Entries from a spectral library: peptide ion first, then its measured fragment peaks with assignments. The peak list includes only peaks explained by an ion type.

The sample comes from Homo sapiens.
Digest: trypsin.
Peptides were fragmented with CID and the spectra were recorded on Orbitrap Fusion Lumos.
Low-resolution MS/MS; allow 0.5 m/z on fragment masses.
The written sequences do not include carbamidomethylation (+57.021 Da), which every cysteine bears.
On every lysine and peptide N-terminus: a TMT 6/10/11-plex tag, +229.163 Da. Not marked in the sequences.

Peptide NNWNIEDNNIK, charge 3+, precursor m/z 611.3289
376.33 76 y1
377.31 4 y1 isotope
436.38 13 b5++
481.40 4 y6++
489.43 22 y2
500.83 6 b6++
558.35 3 b7++
644.51 5 b3
663.71 10 b9-H2O++
672.45 41 b9++
700.48 7 y4-NH3
717.47 3 y4
728.98 100 b10++
758.45 12 b4
832.52 4 y5
871.55 14 b5
961.58 3 y6
1000.61 7 b6
1115.59 3 b7
Assignment confidence: 99%